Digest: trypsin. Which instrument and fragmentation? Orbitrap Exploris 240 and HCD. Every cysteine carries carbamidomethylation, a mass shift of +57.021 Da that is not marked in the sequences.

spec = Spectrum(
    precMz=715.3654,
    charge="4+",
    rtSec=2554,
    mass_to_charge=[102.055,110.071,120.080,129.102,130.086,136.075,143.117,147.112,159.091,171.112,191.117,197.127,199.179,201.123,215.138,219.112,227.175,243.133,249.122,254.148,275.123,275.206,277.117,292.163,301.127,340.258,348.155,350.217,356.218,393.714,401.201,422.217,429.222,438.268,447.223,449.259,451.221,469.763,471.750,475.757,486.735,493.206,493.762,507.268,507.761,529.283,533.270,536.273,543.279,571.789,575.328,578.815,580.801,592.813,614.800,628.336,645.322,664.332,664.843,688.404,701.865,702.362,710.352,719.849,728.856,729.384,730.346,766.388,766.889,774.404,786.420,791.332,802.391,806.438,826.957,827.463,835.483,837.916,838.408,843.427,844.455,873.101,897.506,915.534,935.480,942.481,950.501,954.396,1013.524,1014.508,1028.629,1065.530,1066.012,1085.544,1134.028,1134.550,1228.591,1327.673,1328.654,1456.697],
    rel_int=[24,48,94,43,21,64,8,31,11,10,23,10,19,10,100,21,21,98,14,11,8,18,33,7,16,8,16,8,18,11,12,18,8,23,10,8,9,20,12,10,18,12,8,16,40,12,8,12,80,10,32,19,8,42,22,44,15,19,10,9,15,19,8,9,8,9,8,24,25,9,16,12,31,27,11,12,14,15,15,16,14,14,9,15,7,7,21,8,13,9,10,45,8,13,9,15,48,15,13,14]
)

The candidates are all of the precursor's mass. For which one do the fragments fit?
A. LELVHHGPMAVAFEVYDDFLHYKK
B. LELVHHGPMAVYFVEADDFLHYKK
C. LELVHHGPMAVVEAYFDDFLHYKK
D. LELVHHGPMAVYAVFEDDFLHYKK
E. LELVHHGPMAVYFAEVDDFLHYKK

Option: A; peptide: LELVHHGPMAVAFEVYDDFLHYKK.

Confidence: confident, 99%
Peak identities:
102.055 imm(E)
110.071 imm(H)
120.080 imm(F)
129.102 y(1)-H2O
130.086 y(1)-NH3
136.075 imm(Y)
143.117 int AV-CO
147.112 y(1)
171.112 int AV
191.117 int AF-CO
215.138 a(2)
219.112 int AF
243.133 b(2)
249.122 int FE-CO
275.123 int HH
275.206 y(2)
277.117 int FE
292.163 int YK
301.127 int HY
348.155 int AFE
350.217 int LVH
356.218 b(3)
393.714 b(7) 2+
429.222 int HYK
438.268 y(3)
447.223 int VAFE
475.757 y(7) 2+
507.761 b(9) 2+
533.270 y(8) 2+
543.279 b(10) 2+
575.328 y(4)
592.813 b(11) 2+
614.800 y(9) 2+
628.336 b(12) 2+
664.332 y(10) 2+
688.404 y(5)
701.865 b(13) 2+
702.362 b(13) 2+ 13C
719.849 y(11)-H2O 2+
728.856 y(11) 2+
766.388 b(14) 2+
766.889 b(14) 2+ 13C
786.420 b(7)
802.391 y(12) 2+
835.483 y(6)
837.916 y(13) 2+
950.501 y(7)
1014.508 b(9)
1065.530 y(8)
1085.544 b(10)
1228.591 y(9)
1327.673 y(10)
1456.697 y(11)